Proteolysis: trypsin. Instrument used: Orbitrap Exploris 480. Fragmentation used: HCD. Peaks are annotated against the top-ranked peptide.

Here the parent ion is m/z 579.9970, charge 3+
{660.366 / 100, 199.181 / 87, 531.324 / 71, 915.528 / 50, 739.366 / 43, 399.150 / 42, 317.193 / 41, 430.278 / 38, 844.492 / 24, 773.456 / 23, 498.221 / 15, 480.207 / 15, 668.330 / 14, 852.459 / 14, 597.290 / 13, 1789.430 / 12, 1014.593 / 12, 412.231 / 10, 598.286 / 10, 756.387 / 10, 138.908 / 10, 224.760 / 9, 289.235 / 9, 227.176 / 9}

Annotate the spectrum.
199.181 [a2] | 227.176 [b2] | 317.193 [y3] | 399.150 [int. PGED] | 430.278 [y4] | 498.221 [int. PGEDV] | 531.324 [y5] | 597.290 [int. PGEDVV] | 660.366 [y6] | 773.456 [y7] | 844.492 [y8] | 915.528 [y9] | 1014.593 [y10]

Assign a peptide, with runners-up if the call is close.
- ILPGEDVVAAIETLAAR [confident, 99%]